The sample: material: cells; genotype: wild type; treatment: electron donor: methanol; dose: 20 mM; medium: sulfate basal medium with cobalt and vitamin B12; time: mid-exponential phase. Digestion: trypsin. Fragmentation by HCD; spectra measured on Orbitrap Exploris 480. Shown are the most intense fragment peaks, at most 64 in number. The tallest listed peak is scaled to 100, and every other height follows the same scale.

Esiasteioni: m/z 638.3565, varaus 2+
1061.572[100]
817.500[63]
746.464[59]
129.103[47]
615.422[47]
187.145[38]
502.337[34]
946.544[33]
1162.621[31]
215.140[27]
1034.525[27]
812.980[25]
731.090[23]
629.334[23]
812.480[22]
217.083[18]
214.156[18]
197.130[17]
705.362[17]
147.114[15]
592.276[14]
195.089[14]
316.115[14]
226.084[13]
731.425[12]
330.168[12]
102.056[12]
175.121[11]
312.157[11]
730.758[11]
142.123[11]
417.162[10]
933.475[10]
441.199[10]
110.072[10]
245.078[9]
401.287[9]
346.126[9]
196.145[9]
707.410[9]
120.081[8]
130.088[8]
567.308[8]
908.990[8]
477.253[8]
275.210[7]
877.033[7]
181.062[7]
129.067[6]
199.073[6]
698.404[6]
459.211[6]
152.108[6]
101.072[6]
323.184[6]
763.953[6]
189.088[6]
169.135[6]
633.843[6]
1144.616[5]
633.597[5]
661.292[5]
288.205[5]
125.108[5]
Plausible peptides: {"LTDEAMLTIIR": "99%"}
PTMs: none
Molecular formula: C55H98N14O18S
Calculated mass: 1274.6904 Da
Error: +6.3 ppm
Bonds covered: 10 of 10
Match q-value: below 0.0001
Residues the ladder does not order: none
Annotation: {"1061.572": "y9", "817.500": "y7", "746.464": "y6", "615.422": "y5", "187.145": "a2", "502.337": "y4", "946.544": "y8", "1162.621": "y10", "215.140": "b2", "217.083": "int. TD", "197.130": "b2-18", "316.115": "int. DEA", "330.168": "b3", "102.056": "E immonium", "175.121": "y1", "312.157": "b3-18", "417.162": "int. TDEA", "441.199": "b4-18", "245.078": "int. DE", "401.287": "y3", "346.126": "int. TDE", "199.073": "int. TD-18", "459.211": "b4", "189.088": "int. TD-28", "1144.616": "y10-18", "661.292": "b6", "288.205": "y2"}
Further peaks fit a co-eluting peptide: QITDLLDAAGMK, charge 2, m/z 638.33; its peaks: y1 147.114, y5 477.253, y6 592.276, y7 705.362, y9 933.475, y10 1034.525